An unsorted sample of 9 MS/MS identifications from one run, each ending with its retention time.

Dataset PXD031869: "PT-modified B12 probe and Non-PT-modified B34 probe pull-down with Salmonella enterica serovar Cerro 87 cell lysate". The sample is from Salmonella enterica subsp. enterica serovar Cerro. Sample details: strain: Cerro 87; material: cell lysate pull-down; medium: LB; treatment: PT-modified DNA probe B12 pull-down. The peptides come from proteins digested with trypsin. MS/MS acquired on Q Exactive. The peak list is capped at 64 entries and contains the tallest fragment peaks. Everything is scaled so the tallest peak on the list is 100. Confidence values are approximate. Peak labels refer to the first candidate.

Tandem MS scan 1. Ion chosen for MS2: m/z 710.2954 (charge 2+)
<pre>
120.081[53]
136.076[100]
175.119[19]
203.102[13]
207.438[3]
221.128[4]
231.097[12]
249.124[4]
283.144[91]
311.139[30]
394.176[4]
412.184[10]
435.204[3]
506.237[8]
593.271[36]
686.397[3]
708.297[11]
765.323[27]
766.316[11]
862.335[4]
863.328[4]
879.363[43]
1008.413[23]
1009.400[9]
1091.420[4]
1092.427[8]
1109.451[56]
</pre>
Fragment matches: 175.12 -> y_1 | 435.20 -> y_3 | 506.24 -> y_4 | 593.27 -> y_5 | 708.30 -> y_6 | 765.32 -> y_7 | 879.36 -> y_8 | 1008.41 -> y_9 | 1109.45 -> y_10 | 311.14 -> b_2 | 412.18 -> b_3 | 862.34 -> y_8-NH3 | 1092.43 -> y_10-NH3 | 394.18 -> b_3-H2O | 283.14 -> a_2 | 203.10 -> internal TE-CO | 221.13 -> internal FT-CO | 231.10 -> internal TE | 249.12 -> internal FT | 120.08 -> imm F | 136.08 -> imm Y
Sequence: YFTENGDSAMER, confident
RT: 21.1 min

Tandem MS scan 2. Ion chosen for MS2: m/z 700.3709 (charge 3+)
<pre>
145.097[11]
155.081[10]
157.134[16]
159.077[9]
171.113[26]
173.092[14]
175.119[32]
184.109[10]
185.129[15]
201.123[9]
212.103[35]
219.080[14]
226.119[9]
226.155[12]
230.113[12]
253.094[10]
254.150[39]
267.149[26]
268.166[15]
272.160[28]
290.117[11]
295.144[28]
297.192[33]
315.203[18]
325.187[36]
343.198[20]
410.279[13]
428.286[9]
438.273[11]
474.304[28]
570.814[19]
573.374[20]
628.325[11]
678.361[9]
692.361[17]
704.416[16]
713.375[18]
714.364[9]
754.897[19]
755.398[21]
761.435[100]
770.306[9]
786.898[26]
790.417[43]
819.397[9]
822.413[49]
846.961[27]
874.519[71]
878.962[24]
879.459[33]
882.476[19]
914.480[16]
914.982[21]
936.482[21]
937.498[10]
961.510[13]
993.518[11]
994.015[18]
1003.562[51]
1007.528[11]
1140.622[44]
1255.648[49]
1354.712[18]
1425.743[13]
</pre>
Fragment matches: 175.12 -> y_1 | 474.30 -> y_4 | 573.37 -> y_5 | 704.42 -> y_6 | 761.44 -> y_7 | 874.52 -> y_8 | 1003.56 -> y_9 | 1140.62 -> y_10 | 570.81 -> y_10++ | 1255.65 -> y_11 | 628.33 -> y_11++ | 1354.71 -> y_12 | 1425.74 -> y_13 | 713.38 -> y_13++ | 786.90 -> y_14++ | 822.41 -> y_15++ | 878.96 -> y_16++ | 914.48 -> y_17++ | 993.52 -> y_19++ | 171.11 -> b_2 | 272.16 -> b_3 | 343.20 -> b_4 | 754.90 -> y_14-CH4SO++ | 790.42 -> y_15-CH4SO++ | 846.96 -> y_16-CH4SO++ | 882.48 -> y_17-CH4SO++ | 961.51 -> y_19-CH4SO++ | 254.15 -> b_3-H2O | 325.19 -> b_4-H2O | 438.27 -> b_5-H2O | 315.20 -> a_4 | 145.10 -> internal TA-CO | 155.08 -> internal TA-H2O | 157.13 -> internal AL-CO | 159.08 -> internal GT | 173.09 -> internal TA | 185.13 -> internal AL | 201.12 -> internal SL | 212.10 -> internal GTA-H2O | 219.08 -> internal AM[Oxidation] | 230.11 -> internal GTA | 253.09 -> internal DH | 290.12 -> internal AM[Oxidation]A | 755.40 -> y_14-CH4SO++ 13C | 879.46 -> y_16++ 13C | 914.98 -> y_17++ 13C | 994.02 -> y_19++ 13C
Sequence: LGTALAM[Oxidation]AVDHEIGMVSLVR, confident
RT: 53.6 min

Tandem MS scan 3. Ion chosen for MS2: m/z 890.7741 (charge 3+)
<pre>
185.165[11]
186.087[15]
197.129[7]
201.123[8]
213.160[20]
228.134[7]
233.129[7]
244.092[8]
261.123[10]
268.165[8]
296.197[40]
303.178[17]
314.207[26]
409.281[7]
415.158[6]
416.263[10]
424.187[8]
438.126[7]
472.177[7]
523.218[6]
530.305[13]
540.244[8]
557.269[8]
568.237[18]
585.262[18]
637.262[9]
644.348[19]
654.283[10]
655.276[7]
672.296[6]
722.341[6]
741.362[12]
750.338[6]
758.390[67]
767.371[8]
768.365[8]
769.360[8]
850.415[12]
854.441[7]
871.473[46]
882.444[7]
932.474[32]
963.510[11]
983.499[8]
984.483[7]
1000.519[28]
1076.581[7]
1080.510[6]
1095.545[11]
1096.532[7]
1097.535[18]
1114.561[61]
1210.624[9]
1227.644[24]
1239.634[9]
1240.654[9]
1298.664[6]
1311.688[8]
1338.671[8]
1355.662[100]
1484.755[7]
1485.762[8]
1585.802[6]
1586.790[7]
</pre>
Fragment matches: 303.18 -> y_2 | 416.26 -> y_3 | 530.31 -> y_4 | 644.35 -> y_5 | 758.39 -> y_6 | 871.47 -> y_7 | 1000.52 -> y_8 | 1114.56 -> y_9 | 1227.64 -> y_10 | 1484.76 -> y_13 | 1585.80 -> y_14 | 186.09 -> b_2 | 415.16 -> b_4 | 472.18 -> b_5 | 585.26 -> b_6 | 672.30 -> b_7 | 984.48 -> b_10 | 741.36 -> y_6-NH3 | 854.44 -> y_7-NH3 | 983.50 -> y_8-NH3 | 1097.54 -> y_9-NH3 | 1210.62 -> y_10-NH3 | 1338.67 -> y_12-NH3 | 568.24 -> b_6-NH3 | 654.28 -> b_7-H2O | 655.28 -> b_7-NH3 | 767.37 -> b_8-H2O | 557.27 -> a_6 | 201.12 -> internal IS | 228.13 -> internal LN | 244.09 -> internal NE | 296.20 -> internal ISI-H2O | 314.21 -> internal ISI | 1485.76 -> y_13 13C
Sequence: NANDGISIAQTTEGALNEINNNLQR, confident
RT: 52.1 min

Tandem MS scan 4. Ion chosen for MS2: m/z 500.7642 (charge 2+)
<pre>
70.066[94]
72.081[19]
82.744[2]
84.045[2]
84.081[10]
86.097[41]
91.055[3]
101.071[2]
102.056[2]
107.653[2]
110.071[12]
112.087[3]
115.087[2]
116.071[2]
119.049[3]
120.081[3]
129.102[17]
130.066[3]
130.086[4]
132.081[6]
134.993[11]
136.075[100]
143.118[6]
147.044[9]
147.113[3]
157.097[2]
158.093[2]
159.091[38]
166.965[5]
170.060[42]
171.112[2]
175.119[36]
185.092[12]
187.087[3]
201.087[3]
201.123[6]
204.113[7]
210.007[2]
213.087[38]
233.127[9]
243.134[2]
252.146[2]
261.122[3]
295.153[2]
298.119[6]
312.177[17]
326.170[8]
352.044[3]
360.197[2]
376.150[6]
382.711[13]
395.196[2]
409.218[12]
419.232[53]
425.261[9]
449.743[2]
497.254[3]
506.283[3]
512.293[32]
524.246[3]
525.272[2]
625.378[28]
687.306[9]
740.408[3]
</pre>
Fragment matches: 175.12 -> y_1 | 312.18 -> y_2 | 425.26 -> y_3 | 512.29 -> y_4 | 625.38 -> y_5 | 740.41 -> y_6 | 419.23 -> y_7++ | 261.12 -> b_2 | 376.15 -> b_3 | 158.09 -> y_1-NH3 | 295.15 -> y_2-NH3 | 233.13 -> a_2 | 185.09 -> internal PD-CO | 201.12 -> internal LS | 213.09 -> internal PD | 326.17 -> internal PDL | 70.07 -> imm P | 86.10 -> imm L/I | 110.07 -> imm H | 112.09 -> imm R-NH3 | 136.08 -> imm Y
Sequence: YPDLSLHR, confident
RT: 22.9 min

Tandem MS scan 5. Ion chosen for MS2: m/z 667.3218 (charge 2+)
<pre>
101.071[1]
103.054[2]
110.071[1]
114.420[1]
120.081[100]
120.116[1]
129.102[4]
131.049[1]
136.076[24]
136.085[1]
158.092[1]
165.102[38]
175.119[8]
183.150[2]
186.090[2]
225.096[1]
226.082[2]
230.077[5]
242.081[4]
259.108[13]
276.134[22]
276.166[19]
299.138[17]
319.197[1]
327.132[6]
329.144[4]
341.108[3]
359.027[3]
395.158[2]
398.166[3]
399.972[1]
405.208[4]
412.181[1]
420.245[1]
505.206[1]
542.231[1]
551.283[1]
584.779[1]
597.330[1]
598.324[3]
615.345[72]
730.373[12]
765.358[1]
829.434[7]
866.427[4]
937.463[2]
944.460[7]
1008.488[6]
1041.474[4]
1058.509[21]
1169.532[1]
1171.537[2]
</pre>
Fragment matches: 175.12 -> y_1 | 276.17 -> y_2 | 405.21 -> y_3 | 615.35 -> y_5 | 730.37 -> y_6 | 829.43 -> y_7 | 944.46 -> y_8 | 1058.51 -> y_9 | 276.13 -> b_2 | 505.21 -> b_4 | 158.09 -> y_1-NH3 | 597.33 -> y_5-H2O | 598.32 -> y_5-NH3 | 1041.47 -> y_9-NH3 | 1169.53 -> y_10-NH3 | 584.78 -> y_10-H2O++ | 259.11 -> b_2-NH3 | 230.08 -> internal ND | 329.14 -> internal NDV | 101.07 -> imm Q | 120.08 -> imm F
Sequence: FQNDVDPIETR, confident
RT: 23.4 min

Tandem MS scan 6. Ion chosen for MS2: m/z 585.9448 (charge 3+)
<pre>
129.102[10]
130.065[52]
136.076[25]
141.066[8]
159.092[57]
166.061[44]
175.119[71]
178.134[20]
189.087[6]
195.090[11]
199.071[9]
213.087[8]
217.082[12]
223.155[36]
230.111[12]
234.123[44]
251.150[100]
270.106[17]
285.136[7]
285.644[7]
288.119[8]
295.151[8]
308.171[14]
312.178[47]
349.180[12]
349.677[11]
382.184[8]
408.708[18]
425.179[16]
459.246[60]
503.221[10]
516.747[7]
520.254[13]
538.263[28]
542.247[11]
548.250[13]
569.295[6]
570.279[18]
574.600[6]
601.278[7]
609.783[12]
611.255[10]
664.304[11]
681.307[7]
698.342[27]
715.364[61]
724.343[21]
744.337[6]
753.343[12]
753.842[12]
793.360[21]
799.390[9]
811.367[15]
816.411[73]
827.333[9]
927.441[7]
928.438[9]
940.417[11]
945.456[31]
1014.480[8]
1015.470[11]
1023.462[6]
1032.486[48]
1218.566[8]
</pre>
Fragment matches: 175.12 -> y_1 | 312.18 -> y_2 | 459.25 -> y_3 | 715.36 -> y_5 | 816.41 -> y_6 | 408.71 -> y_6++ | 945.46 -> y_7 | 1032.49 -> y_8 | 516.75 -> y_8++ | 1218.57 -> y_9 | 609.78 -> y_9++ | 753.34 -> y_12++ | 548.25 -> y_13+++ | 251.15 -> b_2 | 308.17 -> b_3 | 538.26 -> b_5 | 724.34 -> b_6 | 811.37 -> b_7 | 940.42 -> b_8 | 295.15 -> y_2-NH3 | 569.30 -> y_4-H2O | 570.28 -> y_4-NH3 | 285.64 -> y_4-NH3++ | 698.34 -> y_5-NH3 | 799.39 -> y_6-NH3 | 927.44 -> y_7-H2O | 1014.48 -> y_8-H2O | 601.28 -> y_9-NH3++ | 744.34 -> y_12-H2O++ | 520.25 -> b_5-H2O | 793.36 -> b_7-H2O | 1023.46 -> b_9-H2O | 223.16 -> a_2 | 189.09 -> internal SE-CO | 199.07 -> internal SE-H2O | 217.08 -> internal SE | 230.11 -> internal TQ | 270.11 -> internal GTE-H2O | 285.14 -> internal FH | 288.12 -> internal GTE | 425.18 -> internal HGTE | 159.09 -> imm W | 753.84 -> y_12++ 13C
Sequence: LHGTEWSETQQFHR, confident
RT: 20.3 min

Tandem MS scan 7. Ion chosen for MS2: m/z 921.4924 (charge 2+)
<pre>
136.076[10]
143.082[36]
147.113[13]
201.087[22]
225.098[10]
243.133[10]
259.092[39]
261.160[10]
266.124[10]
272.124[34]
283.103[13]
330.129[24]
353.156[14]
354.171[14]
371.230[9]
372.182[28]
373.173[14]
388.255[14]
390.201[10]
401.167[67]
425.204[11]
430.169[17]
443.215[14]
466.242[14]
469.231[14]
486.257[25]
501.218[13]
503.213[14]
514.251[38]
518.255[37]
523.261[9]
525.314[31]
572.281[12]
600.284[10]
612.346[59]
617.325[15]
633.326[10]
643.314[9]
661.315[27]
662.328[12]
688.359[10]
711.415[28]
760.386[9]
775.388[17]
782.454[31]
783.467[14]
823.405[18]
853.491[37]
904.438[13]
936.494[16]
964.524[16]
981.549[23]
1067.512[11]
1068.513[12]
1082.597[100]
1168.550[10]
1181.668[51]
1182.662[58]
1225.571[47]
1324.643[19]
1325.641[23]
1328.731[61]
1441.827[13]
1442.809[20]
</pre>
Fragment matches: 147.11 -> y_1 | 388.26 -> y_3 | 525.31 -> y_4 | 612.35 -> y_5 | 711.42 -> y_6 | 782.45 -> y_7 | 853.49 -> y_8 | 981.55 -> y_9 | 1082.60 -> y_10 | 1181.67 -> y_11 | 1328.73 -> y_12 | 1441.83 -> y_13 | 143.08 -> b_2 | 272.12 -> b_3 | 401.17 -> b_4 | 514.25 -> b_5 | 661.32 -> b_6 | 760.39 -> b_7 | 371.23 -> y_3-NH3 | 964.52 -> y_9-NH3 | 643.31 -> b_6-H2O | 373.17 -> a_4 | 486.26 -> a_5 | 633.33 -> a_6 | 201.09 -> internal AE | 225.10 -> internal SH | 243.13 -> internal EL | 259.09 -> internal EE | 261.16 -> internal LF | 266.12 -> internal HQ | 330.13 -> internal AEE | 353.16 -> internal SHQ | 390.20 -> internal ELF | 443.22 -> internal AEEL | 466.24 -> internal SHQI | 1182.66 -> y_11 13C
Sequence: AAEELFVTQAAVSHQIK, confident
RT: 31.9 min

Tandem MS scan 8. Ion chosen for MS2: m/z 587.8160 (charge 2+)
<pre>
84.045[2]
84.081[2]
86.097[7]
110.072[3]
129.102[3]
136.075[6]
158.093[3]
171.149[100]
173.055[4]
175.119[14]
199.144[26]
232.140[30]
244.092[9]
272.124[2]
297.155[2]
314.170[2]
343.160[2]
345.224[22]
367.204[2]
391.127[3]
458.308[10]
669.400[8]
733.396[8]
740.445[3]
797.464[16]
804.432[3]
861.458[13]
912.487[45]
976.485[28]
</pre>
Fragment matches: 175.12 -> y_1 | 232.14 -> y_2 | 345.22 -> y_3 | 458.31 -> y_4 | 733.40 -> y_6 | 367.20 -> y_6++ | 804.43 -> y_7 | 861.46 -> y_8 | 976.49 -> y_9 | 199.14 -> b_2 | 314.17 -> b_3 | 158.09 -> y_1-NH3 | 669.40 -> y_6-CH4SO | 740.45 -> y_7-CH4SO | 797.46 -> y_8-CH4SO | 912.49 -> y_9-CH4SO | 171.15 -> a_2 | 173.06 -> internal DG | 244.09 -> internal DGA | 272.12 -> internal VDG | 343.16 -> internal VDGA | 391.13 -> internal DGAM[Oxidation] | 84.05 -> imm Q-NH3 | 86.10 -> imm L/I
Sequence: VVDGAM[Oxidation]QIIGR, confident
RT: 22.5 min

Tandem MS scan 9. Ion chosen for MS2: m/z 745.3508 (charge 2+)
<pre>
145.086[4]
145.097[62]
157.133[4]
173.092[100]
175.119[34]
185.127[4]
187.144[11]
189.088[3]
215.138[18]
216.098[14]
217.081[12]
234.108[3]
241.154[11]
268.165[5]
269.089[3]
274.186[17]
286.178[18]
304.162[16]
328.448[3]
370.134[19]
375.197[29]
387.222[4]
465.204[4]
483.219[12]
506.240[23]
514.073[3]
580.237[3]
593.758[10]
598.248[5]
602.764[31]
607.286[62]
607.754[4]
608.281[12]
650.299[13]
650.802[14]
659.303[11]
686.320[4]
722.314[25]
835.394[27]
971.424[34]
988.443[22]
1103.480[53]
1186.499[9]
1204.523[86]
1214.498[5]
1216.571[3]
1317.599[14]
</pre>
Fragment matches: 175.12 -> y_1 | 304.16 -> y_2 | 375.20 -> y_3 | 506.24 -> y_4 | 607.29 -> y_5 | 722.31 -> y_6 | 835.39 -> y_7 | 988.44 -> y_8 | 1103.48 -> y_9 | 1204.52 -> y_10 | 602.76 -> y_10++ | 1317.60 -> y_11 | 659.30 -> y_11++ | 173.09 -> b_2 | 286.18 -> b_3 | 387.22 -> b_4 | 971.42 -> y_8-NH3 | 1186.50 -> y_10-H2O | 593.76 -> y_10-H2O++ | 650.30 -> y_11-H2O++ | 650.80 -> y_11-NH3++ | 686.32 -> y_12-NH3++ | 268.17 -> b_3-H2O | 145.10 -> a_2 | 157.13 -> internal AL-CO | 185.13 -> internal AL | 187.14 -> internal LT-CO | 189.09 -> internal TD-CO | 215.14 -> internal LT | 217.08 -> internal TD | 269.09 -> internal DH[Oxidation] | 370.13 -> internal TDH[Oxidation] | 483.22 -> internal LTDH[Oxidation]
Sequence: TALTDH[Oxidation]LDTMAER, confident
RT: 34.5 min